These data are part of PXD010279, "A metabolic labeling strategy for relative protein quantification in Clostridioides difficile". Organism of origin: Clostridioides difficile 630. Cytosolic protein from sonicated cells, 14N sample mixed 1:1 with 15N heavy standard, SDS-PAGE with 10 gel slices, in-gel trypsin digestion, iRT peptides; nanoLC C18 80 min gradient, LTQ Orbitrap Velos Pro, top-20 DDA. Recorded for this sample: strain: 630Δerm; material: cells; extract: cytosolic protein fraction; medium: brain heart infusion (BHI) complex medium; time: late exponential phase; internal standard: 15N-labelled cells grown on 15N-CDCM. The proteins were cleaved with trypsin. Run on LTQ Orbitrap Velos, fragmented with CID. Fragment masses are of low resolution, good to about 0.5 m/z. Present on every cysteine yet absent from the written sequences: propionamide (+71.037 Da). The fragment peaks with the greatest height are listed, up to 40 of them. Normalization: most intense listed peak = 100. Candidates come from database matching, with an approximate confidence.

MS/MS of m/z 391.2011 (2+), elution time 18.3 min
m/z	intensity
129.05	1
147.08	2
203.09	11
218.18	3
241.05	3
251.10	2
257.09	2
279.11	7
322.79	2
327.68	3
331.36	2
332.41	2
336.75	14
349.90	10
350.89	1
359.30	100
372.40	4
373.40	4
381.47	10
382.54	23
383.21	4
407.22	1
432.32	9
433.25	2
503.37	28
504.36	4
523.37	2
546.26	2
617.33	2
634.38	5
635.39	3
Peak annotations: y2 +AK (218.18), y4 +TI (432.32), y5 +A (503.37), y6 +M (634.38), b2 +M(+15.99)M (279.11), b5-H2O (546.26), a2 (251.10), prec-H2O(2+) (382.54), y5 13C (504.36)
Leading candidate: M(+15.99)MATIAK
Conf.: 95%
Modifications: oxidation on M1 | Monoisotopic mass: 780.3874 Da | Precursor mass error: +0.3 ppm | Cleavages seen: 4 of 6 | Protein match: Pyruvate kinase (pyk, Q180P2) | Protein positions: 329-335 | Taxon: Clostridioides difficile